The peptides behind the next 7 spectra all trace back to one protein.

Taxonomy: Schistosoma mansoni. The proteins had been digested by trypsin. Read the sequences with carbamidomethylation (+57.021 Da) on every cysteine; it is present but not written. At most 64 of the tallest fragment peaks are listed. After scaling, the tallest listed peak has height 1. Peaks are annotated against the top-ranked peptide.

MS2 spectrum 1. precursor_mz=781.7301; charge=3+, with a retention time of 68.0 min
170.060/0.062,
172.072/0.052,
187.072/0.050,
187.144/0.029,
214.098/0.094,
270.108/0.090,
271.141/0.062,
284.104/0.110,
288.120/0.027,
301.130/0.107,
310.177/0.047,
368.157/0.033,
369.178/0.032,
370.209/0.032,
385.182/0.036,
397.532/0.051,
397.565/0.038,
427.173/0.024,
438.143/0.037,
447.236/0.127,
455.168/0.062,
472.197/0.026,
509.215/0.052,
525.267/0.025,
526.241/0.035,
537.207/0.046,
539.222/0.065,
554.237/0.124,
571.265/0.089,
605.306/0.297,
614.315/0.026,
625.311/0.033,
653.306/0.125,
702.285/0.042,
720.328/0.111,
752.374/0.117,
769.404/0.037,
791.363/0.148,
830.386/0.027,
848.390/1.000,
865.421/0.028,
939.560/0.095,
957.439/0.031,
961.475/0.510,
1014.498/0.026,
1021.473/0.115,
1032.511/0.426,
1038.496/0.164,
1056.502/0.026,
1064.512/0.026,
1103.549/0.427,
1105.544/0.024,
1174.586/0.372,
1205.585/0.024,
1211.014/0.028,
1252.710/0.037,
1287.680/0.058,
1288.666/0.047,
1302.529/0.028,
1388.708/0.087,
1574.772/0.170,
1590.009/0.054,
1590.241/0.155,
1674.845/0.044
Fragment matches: internal-NG = 172.072; internal-GE = 187.072; internal-GET-H2O = 270.108; internal-GNV = 271.141; b2-NH3 = 284.104; internal-GET = 288.120; b2 = 301.130; y2 = 310.177; internal-GNVV = 370.209; internal-NGNV = 385.182; y3 = 447.236; b4-NH3 = 455.168; b4 = 472.197; b5-NH3 = 554.237; b5 = 571.265; y5 = 605.306; b6-NH3 = 653.306; y6 = 720.328; b7-NH3 = 752.374; b7 = 769.404; y7 = 791.363; y8-H2O = 830.386; y8 = 848.390; y9 = 961.475; y10-H2O = 1014.498; y10 = 1032.511; b10-H2O = 1038.496; b10 = 1056.502; y11 = 1103.549; y12 = 1174.586; y13 = 1287.680; y14 = 1388.708; y16 = 1574.772
Candidate: WNGNVVVGETLAAALGADGTHYK
ID confidence: 0.99

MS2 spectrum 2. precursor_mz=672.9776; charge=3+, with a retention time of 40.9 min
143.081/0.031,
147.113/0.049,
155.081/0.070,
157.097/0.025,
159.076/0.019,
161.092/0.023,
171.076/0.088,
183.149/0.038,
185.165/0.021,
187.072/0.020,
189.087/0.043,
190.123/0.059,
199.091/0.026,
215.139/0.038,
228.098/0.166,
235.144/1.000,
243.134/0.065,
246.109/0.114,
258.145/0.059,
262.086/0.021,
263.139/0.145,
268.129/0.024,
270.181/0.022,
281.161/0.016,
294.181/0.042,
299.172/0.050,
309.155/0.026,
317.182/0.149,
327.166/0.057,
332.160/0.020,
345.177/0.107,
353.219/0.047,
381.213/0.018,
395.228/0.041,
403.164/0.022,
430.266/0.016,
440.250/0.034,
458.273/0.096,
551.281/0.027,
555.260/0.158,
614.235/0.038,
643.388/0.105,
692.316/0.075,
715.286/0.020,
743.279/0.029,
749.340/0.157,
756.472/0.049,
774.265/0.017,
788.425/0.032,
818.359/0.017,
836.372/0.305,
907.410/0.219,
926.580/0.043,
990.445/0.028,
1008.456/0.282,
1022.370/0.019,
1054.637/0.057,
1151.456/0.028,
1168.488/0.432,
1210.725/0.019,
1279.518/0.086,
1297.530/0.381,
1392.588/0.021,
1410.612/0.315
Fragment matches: y1 = 147.113; internal-GV = 157.097; internal-TG = 159.076; internal-ST-CO = 161.092; internal-ST-H2O = 171.076; internal-ST = 189.087; internal-LE-CO = 215.139; internal-STG-H2O = 228.098; a2 = 235.144; internal-LE = 243.134; internal-STG = 246.109; internal-TGV = 258.145; internal-CT = 262.086; b2 = 263.139; internal-GVL = 270.181; y2 = 294.181; b3-H2O = 332.160; internal-VSTG = 345.177; y3 = 395.228; internal-LEC = 403.164; y4 = 555.260; y5 = 692.316; y6 = 749.340; y7-H2O = 818.359; y7 = 836.372; y8 = 907.410; y9-H2O = 990.445; y9 = 1008.456; y10-NH3 = 1151.456; y10 = 1168.488; y11-H2O = 1279.518; y11 = 1297.530; y12 = 1410.612
Candidate: YVSTGVLECTASGHCTFK
ID confidence: 0.99

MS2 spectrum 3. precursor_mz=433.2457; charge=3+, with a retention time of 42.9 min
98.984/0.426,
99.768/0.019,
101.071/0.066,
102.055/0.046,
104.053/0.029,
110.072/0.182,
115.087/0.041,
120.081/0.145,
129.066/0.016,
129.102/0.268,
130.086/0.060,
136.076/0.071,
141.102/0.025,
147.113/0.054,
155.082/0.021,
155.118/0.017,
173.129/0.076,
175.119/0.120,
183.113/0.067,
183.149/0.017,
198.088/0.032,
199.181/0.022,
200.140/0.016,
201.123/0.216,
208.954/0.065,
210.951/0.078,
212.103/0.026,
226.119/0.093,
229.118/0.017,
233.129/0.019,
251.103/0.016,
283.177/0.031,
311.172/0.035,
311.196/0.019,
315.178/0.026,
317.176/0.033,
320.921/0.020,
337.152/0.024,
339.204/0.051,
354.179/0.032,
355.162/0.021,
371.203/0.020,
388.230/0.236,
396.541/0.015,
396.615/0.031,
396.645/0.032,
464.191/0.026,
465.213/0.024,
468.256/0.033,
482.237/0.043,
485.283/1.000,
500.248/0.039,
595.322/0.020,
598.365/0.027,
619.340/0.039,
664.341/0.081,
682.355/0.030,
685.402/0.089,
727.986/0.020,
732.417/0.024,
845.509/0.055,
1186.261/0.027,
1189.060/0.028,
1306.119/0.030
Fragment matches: a1 = 101.071; y1 = 175.119; a2 = 200.140; internal-PGG = 212.103; internal-PGGV = 311.172; b4-H2O = 354.179; b4-NH3 = 355.162; y4-NH3 = 371.203; y4 = 388.230; y5-NH3 = 468.256; b5-H2O = 482.237; y5 = 485.283; b5 = 500.248; b6-H2O = 595.322; y6 = 598.365; b7-H2O = 682.355; y7 = 685.402
Candidate: QVGSQLSIPGGVR
ID confidence: 0.99

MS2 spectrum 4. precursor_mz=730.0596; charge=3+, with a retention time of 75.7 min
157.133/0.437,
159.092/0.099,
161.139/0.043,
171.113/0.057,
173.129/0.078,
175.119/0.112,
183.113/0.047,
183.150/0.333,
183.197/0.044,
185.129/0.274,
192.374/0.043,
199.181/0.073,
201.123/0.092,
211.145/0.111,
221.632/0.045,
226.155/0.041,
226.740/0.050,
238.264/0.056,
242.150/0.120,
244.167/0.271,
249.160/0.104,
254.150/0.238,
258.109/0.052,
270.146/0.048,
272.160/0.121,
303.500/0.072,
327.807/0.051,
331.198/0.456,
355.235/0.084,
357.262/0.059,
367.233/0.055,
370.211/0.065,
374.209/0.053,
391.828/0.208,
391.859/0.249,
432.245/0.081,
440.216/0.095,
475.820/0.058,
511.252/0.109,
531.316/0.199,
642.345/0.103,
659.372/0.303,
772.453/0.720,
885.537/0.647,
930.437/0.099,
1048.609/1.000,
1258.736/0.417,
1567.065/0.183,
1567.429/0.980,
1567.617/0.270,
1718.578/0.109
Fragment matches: a2 = 157.133; internal-IS-CO = 173.129; internal-IS-H2O = 183.113; internal-PL-CO = 183.150; b2 = 185.129; internal-IS = 201.123; internal-PL = 211.145; y2-H2O = 226.155; internal-LQ = 242.150; y2 = 244.167; b3-H2O = 254.150; internal-ADA = 258.109; b3 = 272.160; y3 = 331.198; internal-ILQ = 355.235; b4-H2O = 367.233; internal-PLY = 374.209; y4 = 432.245; y5 = 531.316; b7 = 642.345; y6 = 659.372; y7 = 772.453; y8 = 885.537; b10 = 930.437; y9 = 1048.609; y11 = 1258.736
Candidate: AISLADAAGCPLYILQVTSPK
ID confidence: 0.99

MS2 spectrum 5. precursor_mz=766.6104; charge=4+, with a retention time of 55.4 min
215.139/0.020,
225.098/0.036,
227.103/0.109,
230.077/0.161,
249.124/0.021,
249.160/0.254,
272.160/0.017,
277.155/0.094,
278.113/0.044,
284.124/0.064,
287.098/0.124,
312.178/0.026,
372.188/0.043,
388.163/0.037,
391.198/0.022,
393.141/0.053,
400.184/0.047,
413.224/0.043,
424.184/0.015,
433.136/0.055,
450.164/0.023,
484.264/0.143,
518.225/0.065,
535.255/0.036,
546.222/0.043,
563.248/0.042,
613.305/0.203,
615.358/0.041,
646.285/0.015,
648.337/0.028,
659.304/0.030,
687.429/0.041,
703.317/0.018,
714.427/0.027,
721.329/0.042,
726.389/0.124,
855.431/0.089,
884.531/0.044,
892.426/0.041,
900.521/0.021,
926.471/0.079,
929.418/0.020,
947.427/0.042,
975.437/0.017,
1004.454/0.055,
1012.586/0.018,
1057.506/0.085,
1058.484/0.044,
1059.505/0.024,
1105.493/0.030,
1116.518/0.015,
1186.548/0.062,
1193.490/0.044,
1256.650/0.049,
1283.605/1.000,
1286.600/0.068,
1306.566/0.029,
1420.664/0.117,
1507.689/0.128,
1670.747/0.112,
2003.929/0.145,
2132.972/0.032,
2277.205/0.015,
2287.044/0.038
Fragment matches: internal-IT = 215.139; internal-SH = 225.098; internal-PE = 227.103; internal-ND = 230.077; a2 = 249.160; internal-GIT = 272.160; b2 = 277.155; internal-YN = 278.113; internal-GPE = 284.124; internal-NDG = 287.098; y2 = 312.178; internal-YSH = 388.163; b3 = 391.198; internal-YND = 393.141; internal-NDGI = 400.184; y3 = 413.224; internal-YNDG = 450.164; y4 = 484.264; a5 = 535.255; b5-NH3 = 546.222; b5 = 563.248; y5 = 613.305; b6-NH3 = 659.304; y6 = 726.389; y7 = 855.431; y15++ = 892.426; y8 = 926.471; y9 = 1057.506; y18-NH3++ = 1058.484; y10 = 1186.548; y11 = 1283.605; y12 = 1420.664; y13 = 1507.689; y14 = 1670.747; y17 = 2003.929; y18 = 2132.972; y20 = 2287.044
Candidate: IYNDGITGPEGYLYSHPEMAEIEATHR
ID confidence: 0.99

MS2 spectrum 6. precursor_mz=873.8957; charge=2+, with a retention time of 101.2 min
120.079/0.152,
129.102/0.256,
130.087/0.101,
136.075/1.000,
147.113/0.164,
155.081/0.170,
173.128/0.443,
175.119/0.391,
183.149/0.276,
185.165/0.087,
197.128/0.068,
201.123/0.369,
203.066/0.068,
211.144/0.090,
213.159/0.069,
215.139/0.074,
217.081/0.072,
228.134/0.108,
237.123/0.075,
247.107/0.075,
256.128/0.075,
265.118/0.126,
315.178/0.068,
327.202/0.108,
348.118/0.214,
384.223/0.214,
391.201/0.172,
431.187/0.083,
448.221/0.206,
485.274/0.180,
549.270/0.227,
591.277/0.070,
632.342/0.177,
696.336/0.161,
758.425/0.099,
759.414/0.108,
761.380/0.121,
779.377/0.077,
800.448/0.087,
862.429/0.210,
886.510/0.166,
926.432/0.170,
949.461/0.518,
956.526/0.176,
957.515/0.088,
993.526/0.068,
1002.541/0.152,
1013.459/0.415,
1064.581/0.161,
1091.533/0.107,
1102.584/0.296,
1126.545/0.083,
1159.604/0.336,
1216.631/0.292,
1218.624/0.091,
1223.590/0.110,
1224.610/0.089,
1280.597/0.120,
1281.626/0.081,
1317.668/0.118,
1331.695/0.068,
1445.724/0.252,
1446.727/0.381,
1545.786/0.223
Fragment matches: immonium F = 120.079; y1-H2O = 129.102; y1-NH3 = 130.087; immonium Y = 136.075; y1 = 147.113; b2 = 203.066; internal-TGP = 256.128; y3-CH4SO = 327.202; b3-H2O = 348.118; y4-CH4SO = 384.223; y3 = 391.201; y4 = 448.221; y5-CH4SO = 485.274; y5 = 549.270; y6-CH4SO = 632.342; y6 = 696.336; y7-CH4SO = 761.380; y8-CH4SO = 862.429; y8 = 926.432; y9-CH4SO = 949.461; y9 = 1013.459; y10 = 1126.545; y11-CH4SO = 1159.604; y11 = 1223.590; y13-CH4SO = 1317.668
Candidate: DSYTGPISTEFTGPM(+15.99)K
ID confidence: 0.99

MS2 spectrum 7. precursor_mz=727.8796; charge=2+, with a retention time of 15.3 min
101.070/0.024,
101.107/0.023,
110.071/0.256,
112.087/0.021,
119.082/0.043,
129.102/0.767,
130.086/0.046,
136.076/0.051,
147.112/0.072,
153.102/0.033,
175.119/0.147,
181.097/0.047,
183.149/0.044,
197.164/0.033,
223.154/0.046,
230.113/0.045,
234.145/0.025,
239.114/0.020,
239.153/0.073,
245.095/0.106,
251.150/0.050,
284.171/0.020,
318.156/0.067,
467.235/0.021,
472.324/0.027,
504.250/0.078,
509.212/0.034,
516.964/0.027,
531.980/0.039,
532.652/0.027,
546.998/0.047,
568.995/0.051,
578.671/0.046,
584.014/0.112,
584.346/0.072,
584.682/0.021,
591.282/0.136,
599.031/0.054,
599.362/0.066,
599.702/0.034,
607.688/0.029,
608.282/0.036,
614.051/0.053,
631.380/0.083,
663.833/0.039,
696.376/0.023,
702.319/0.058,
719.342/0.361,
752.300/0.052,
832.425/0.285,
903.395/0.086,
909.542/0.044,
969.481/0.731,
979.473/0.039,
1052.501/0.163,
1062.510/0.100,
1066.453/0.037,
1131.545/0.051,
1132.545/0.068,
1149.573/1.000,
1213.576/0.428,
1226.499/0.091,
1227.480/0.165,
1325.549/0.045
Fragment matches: immonium Q = 101.070; a1 = 101.107; immonium H = 110.071; immonium R-NH3 = 112.087; y1 = 175.119; internal-HL-CO = 223.154; internal-PM(+15.99) = 245.095; internal-HL = 251.150; y4 = 504.250; y5 = 591.282; y11++ = 663.833; y6-NH3 = 702.319; y6 = 719.342; y7 = 832.425; y8 = 969.481; b10-NH3 = 1149.573; y10 = 1213.576
Candidate: KLPM(+15.99)HLQSSQNR
ID confidence: 0.99

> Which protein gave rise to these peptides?
dihydropyrimidinase (G4VES1).

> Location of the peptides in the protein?
KLPMHLQSSQNR (12-23), QVGSQLSIPGGVR (51-63), IYNDGITGPEGYLYSHPEMAEIEATHR (218-244), AISLADAAGCPLYILQVTSPK (245-265), WNGNVVVGETLAAALGADGTHYK (275-297), YVSTGVLECTASGHCTFK (326-343), DSYTGPISTEFTGPMK (503-518).

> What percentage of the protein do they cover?
130 out of 587 residues (22%).